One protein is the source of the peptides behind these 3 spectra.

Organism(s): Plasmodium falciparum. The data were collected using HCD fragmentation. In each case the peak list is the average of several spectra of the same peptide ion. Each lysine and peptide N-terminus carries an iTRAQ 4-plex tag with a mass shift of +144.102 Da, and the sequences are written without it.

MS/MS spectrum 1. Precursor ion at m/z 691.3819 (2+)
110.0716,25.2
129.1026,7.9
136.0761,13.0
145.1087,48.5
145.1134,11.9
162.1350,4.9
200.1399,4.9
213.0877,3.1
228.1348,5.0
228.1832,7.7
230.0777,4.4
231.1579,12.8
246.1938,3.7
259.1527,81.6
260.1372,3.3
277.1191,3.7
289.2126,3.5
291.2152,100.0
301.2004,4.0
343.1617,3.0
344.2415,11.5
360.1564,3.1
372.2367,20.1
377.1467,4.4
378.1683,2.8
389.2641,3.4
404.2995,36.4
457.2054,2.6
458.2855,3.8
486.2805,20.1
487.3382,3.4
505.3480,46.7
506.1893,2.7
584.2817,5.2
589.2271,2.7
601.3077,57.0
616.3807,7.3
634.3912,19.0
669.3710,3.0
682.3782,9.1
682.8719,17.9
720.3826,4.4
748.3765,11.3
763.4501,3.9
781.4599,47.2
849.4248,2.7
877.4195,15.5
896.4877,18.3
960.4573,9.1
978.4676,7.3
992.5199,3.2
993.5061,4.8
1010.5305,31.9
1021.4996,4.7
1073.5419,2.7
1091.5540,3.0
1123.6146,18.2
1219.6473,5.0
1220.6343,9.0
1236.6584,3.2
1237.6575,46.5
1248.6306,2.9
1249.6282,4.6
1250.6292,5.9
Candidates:
* NINDFETLK 99%
Peak labels:
145.1087 → intact tag
200.1399 → int(IN-CO)
228.1348 → int(IN)
230.0777 → int(ND)
231.1579 → a1
259.1527 → b1
277.1191 → int(FE)
291.2152 → y1
343.1617 → int(IND)
344.2415 → a2
360.1564 → int(FET-H2O)
372.2367 → b2
377.1467 → int(NDF)
378.1683 → int(FET)
404.2995 → y2
458.2855 → a3
486.2805 → b3
487.3382 → y3-H2O
505.3480 → y3
506.1893 → int(NDFE)
584.2817 → b4-NH3
601.3077 → b4
616.3807 → y4-H2O
634.3912 → y4
682.3782 → parent-H2O++
682.8719 → parent-NH3++
720.3826 → a5
748.3765 → b5
763.4501 → y5-H2O
781.4599 → y5
849.4248 → a6
877.4195 → b6
896.4877 → y6
960.4573 → b7-H2O
978.4676 → b7
992.5199 → y7-H2O
993.5061 → y7-NH3
1010.5305 → y7
1073.5419 → b8-H2O
1091.5540 → b8
1123.6146 → y8

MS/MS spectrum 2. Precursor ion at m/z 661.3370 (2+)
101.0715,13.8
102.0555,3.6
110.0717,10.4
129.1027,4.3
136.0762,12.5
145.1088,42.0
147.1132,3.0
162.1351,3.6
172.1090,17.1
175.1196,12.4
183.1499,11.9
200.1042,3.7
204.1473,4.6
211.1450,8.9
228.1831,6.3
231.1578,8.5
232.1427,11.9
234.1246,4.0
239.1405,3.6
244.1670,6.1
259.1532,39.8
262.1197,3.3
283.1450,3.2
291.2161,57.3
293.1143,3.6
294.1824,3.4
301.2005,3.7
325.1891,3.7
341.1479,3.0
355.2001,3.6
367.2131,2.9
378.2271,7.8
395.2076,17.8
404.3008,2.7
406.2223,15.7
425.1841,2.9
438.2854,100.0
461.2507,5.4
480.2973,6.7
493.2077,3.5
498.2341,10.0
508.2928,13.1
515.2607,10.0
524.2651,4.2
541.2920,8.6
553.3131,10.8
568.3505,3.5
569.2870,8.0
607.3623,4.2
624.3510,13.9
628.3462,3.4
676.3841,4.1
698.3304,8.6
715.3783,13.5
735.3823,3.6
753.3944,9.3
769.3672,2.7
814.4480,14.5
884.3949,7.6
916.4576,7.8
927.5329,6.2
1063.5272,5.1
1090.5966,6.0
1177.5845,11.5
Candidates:
* NFYEADFK 99%
Peak labels:
102.0555 → Imm-E
136.0762 → Imm-Y
145.1088 → intact tag
231.1578 → a1
259.1532 → b1
291.2161 → y1
293.1143 → int(YE)
378.2271 → a2
406.2223 → b2
438.2854 → y2
541.2920 → a3
553.3131 → y3
569.2870 → b3
624.3510 → y4
698.3304 → b4
735.3823 → y5-H2O
753.3944 → y5
769.3672 → b5
884.3949 → b6
916.4576 → y6
1063.5272 → y7

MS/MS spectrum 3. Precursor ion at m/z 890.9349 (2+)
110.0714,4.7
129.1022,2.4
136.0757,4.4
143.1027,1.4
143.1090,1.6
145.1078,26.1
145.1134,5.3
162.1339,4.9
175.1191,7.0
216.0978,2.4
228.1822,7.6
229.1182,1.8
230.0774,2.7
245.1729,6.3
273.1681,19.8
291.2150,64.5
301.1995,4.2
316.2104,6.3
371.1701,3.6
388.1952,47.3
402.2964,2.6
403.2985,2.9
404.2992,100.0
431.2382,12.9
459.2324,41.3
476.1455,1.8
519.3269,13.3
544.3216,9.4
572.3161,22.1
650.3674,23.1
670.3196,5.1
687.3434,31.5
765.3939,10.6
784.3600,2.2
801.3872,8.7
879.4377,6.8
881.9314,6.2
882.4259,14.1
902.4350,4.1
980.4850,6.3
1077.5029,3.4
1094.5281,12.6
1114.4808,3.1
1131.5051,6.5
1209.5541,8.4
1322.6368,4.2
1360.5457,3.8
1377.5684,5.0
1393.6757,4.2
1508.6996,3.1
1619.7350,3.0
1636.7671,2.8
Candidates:
* QDALDNTNDMDLK 99%
Peak labels:
145.1078 → intact tag
216.0978 → int(NT)
229.1182 → int(LD)
230.0774 → int(DN)
245.1729 → a1
273.1681 → b1
291.2150 → y1
371.1701 → b2-NH3
388.1952 → b2
404.2992 → y2
431.2382 → a3
459.2324 → b3
476.1455 → int(NDMD)
519.3269 → y3
544.3216 → a4
572.3161 → b4
650.3674 → y4
670.3196 → b5-NH3
687.3434 → b5
765.3939 → y5
784.3600 → b6-NH3
801.3872 → b6
879.4377 → y6
881.9314 → parent-H2O++
882.4259 → parent-NH3++
902.4350 → b7
980.4850 → y7
1077.5029 → y8-NH3
1094.5281 → y8
1114.4808 → b9-NH3
1131.5051 → b9
1209.5541 → y9
1322.6368 → y10
1360.5457 → b11-NH3
1377.5684 → b11
1393.6757 → y11
1508.6996 → y12

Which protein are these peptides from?
Acidic leucine-rich nuclear phosphoprotein 32-related protein (PF14_0257, Q8ILI6).

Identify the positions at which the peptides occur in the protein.
NINDFETLK (119-127), NFYEADFK (191-198), QDALDNTNDMDLK (264-276).

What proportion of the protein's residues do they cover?
covered=30; length=281 residues; coverage=11%